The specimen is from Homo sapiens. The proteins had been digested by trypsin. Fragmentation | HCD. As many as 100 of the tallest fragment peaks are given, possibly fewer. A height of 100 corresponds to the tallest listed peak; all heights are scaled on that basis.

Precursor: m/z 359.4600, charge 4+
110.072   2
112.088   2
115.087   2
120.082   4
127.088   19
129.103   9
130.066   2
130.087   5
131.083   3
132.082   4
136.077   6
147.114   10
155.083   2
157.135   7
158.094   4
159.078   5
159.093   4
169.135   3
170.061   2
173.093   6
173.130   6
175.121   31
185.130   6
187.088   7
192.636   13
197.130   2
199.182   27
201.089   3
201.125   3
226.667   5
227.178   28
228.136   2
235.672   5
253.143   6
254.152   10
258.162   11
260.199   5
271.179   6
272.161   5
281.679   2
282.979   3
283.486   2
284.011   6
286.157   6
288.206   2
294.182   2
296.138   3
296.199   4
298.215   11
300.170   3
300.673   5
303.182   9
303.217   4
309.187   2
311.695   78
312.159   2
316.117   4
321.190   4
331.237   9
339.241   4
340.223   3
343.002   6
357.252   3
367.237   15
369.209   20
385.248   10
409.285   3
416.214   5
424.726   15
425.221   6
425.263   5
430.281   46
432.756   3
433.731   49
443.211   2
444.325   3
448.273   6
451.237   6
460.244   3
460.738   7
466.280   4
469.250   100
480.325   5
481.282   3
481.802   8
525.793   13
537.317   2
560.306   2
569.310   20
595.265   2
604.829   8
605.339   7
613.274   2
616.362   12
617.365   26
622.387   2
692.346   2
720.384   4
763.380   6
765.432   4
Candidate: LLASIAEDYRKR - very high
PTMs: none
Calculated mass: 1433.7991 Da
Explained intensity: 61%
Cleavages seen: 9 of 11
Protein: GTPase-activating protein and VPS9 domain-containing protein 1 (GAPVD1, Q14C86)
Residues: 1199-1210
Protein's organism: Homo sapiens
Precursor neutral mass: 1433.811 Da
What each peak is: 112.088 [imm. R-17], 131.083 [int(AS-28)], 136.077 [imm. Y], 157.135 [int(LA-28)], 158.094 [y(1)-17], 159.078 [int(AS)], 173.093 [int(AE-28)], 173.130 [int(SI-28)], 175.121 [y(1)], 185.130 [int(LA)], 199.182 [a(2)], 201.089 [int(AE)], 201.125 [int(SI)], 227.178 [b(2)], 254.152 [int(LAS-18)], 272.161 [int(LAS)], 298.215 [b(3)], 303.182 [y(4)-17(2+)], 303.217 [y(2)], 311.695 [y(4)(2+)], 316.117 [int(AED)], 357.252 [a(4)], 367.237 [b(4)-18], 369.209 [y(5)(2+)], 385.248 [b(4)], 424.726 [y(6)-18(2+)], 425.221 [y(6)-17(2+)], 433.731 [y(6)(2+)], 448.273 [int(YRK)], 460.244 [y(7)-18(2+)], 460.738 [y(7)-17(2+)], 469.250 [y(7)(2+)], 480.325 [b(5)-18], 525.793 [y(8)(2+)], 560.306 [y(9)-18(2+)], 569.310 [y(9)(2+)], 604.829 [y(10)(2+)], 622.387 [y(4)], 720.384 [y(5)-17]